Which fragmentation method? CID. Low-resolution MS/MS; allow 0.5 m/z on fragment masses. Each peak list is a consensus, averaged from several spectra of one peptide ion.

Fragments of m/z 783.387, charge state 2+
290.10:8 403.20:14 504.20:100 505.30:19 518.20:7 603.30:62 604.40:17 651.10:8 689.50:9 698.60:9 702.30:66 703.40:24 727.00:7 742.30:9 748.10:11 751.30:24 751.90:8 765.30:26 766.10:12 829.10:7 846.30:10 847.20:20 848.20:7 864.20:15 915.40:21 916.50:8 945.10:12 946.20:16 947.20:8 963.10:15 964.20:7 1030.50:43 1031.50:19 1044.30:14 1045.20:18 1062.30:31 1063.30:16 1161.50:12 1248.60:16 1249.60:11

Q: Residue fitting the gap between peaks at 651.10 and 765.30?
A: It works out to 114.20, which fits asparagine (N) (residue mass 114.04).

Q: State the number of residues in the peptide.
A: Residues: 14.

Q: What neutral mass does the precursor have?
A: It comes to 1564.759 Da, via (m/z − 1.00728) × 2.

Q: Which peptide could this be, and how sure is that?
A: LGM[+15.9949]SMDNVVVTLDR (prob. 0.98)

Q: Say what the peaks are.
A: 290.10 y2 or a3, 403.20 y3, 504.20 y4, 505.30 y4 13C, 518.20 b5-H2O, 603.30 y5, 604.40 y5 13C, 651.10 b6, 698.60 y12++, 702.30 y6, 703.40 y6 13C, 727.00 y13++, 748.10 b7-NH3, 765.30 b7, 846.30 b8-H2O, 847.20 b8-NH3, 848.20 b8-NH3 13C, 864.20 b8, 915.40 y8, 916.50 y8 13C, 1030.50 y9, 1031.50 y9 13C, 1062.30 b10, 1063.30 b10 13C, 1161.50 y10, 1248.60 y11, 1249.60 y11 13C

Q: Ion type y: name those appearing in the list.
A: y3, y4, y5, y6, y8, y9, y10, y11, y12 and y13.

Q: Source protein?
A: Beta-ketoacyl-[acyl-carrier-protein] synthase III (fabH, P0A6R0), residues 258 to 271.

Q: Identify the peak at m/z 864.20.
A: At m/z 864.20: b8, corresponding to the first 8 residues (LGMSMDNV), charge 1+.